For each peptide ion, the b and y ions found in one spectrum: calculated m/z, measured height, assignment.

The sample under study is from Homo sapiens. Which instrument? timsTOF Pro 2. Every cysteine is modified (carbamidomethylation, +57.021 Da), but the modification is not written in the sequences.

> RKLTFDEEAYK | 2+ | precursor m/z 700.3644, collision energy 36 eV
381.213	100% y3
510.256	78% y4
639.298	61% y5
646.404	31% b5
761.430	39% b6
890.473	76% b7
1002.441	91% y8
1019.516	11% b8
1090.553	60% b9
1253.616	89% b10

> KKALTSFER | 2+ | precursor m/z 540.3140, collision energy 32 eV
328.234	73% b3
441.318	44% b4
451.230	29% y3
538.262	28% y4
542.366	26% b5
629.398	35% b6
639.310	55% y5
752.394	71% y6
776.466	36% b7
823.431	100% y7
905.509	30% b8
951.526	39% y8

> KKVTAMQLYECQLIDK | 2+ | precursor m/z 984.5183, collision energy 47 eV
262.140	69% y2
375.224	100% y3
488.308	14% y4
528.350	30% b5
659.391	43% b6
776.397	58% y6
787.449	48% b7
900.534	54% b8
1063.597	46% b9
1068.503	24% y8
1181.587	8% y9
1192.639	48% b10
1440.686	6% y11
1480.729	6% b12
1593.813	14% b13
1612.771	6% y13